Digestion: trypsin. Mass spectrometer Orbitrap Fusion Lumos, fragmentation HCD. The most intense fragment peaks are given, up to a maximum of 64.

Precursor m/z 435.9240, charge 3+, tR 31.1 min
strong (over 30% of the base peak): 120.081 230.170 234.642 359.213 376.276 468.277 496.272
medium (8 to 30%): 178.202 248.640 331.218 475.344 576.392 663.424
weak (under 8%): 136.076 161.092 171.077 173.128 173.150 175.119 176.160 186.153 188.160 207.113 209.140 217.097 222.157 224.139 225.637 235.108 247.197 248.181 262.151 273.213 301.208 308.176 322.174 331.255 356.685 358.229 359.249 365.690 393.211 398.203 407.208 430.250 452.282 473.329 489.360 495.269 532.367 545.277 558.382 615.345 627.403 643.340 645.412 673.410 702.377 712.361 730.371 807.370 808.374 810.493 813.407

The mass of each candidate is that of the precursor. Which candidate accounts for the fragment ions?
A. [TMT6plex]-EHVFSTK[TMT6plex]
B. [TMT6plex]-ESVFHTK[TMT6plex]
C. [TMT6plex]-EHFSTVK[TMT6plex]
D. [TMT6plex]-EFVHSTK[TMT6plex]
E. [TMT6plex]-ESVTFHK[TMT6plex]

Result: C, [TMT6plex]-EHFSTVK[TMT6plex].

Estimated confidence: 0.99
Peak labels:
Imm-F 120.081
int(FS-CO) 207.113
int(FS-H2O) 217.097
whole tag 230.170
int(FS) 235.108
b2++ 248.640
b3++ 322.174
a1 331.218
b4-H2O++ 356.685
b1 359.213
y1-NH3 359.249
b4++ 365.690
y1 376.276
b5-H2O++ 407.208
prec-NH3+++ 430.250
a2 468.277
y2 475.344
b2 496.272
y3-H2O 558.382
y3 576.392
a3 615.345
b3 643.340
y4-H2O 645.412
y4 663.424
a4 702.377
b4-H2O 712.361
b4 730.371
y5 810.493
b5-H2O 813.407